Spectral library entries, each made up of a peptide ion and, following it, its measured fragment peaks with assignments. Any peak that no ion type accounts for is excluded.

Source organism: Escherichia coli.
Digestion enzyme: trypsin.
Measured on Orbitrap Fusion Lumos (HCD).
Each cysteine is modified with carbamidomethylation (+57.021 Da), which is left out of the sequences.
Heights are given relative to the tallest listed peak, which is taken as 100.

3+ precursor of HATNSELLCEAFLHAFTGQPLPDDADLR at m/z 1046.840
175.119[14] "y1",181.109[18] "a2",209.104[72] "b2",288.204[63] "y2",310.152[8] "b3",474.268[18] "y4",589.295[15] "y5",640.270[7] "b6",753.354[14] "b7",801.375[36] "y7",
812.385[33] "b14++",826.905[12] "y15++",847.903[28] "b15++",866.439[14] "b8",921.437[16] "b16++",921.939[21] "b16++ M+1",962.959[13] "b17-H2O++",971.968[12] "b17++",972.465[17] "b17++ M+1",1011.512[100] "y9",
1040.836[55] "precursor-H2O+++",1055.496[9] "b19-H2O++",1057.026[9] "y19++",1064.501[46] "b19++",1137.040[11] "y20++",1169.568[17] "b21++",1193.579[9] "y21++",1196.592[29] "y11",1197.594[31] "y11 M+1",1226.548[17] "b11",
1275.610[9] "b23++",1297.641[35] "y12",1358.156[8] "y24++",1373.618[20] "b12",1415.183[9] "y25++",1415.680[16] "y25++ M+1",1417.651[7] "b26-NH3++",1426.160[22] "b26++",1444.709[43] "y13",1465.705[54] "y26++",
1486.703[30] "b13",1501.226[8] "y27++",1515.746[31] "y14",1652.807[18] "y15"
P(correct): 99%

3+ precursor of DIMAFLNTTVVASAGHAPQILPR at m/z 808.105
175.120[10] "y1",201.124[70] "a2",203.085[7] "int(MA)",229.119[58] "b2",272.172[10] "y2",350.155[9] "int(MAF)",360.160[45] "b3",385.258[7] "y3",431.197[55] "b4",463.240[7] "int(IMAF)",
578.266[25] "b5",658.878[9] "y13++",691.349[13] "b6",723.454[13] "y6",732.068[27] "y21+++",732.402[40] "y21+++ M+1",758.936[22] "y15++",794.492[8] "y7",857.970[8] "y17-NH3++",858.470[13] "y17-NH3++ M+1",
866.481[84] "y17++",923.024[81] "y18++",923.525[100] "y18++ M+1",988.047[7] "y19-NH3++",996.558[96] "y19++",1023.570[11] "y20-NH3++",1032.076[94] "y20++",1097.597[56] "y21++",1146.641[13] "y11",1217.679[28] "y12",
1316.747[20] "y13"
P(correct): 99%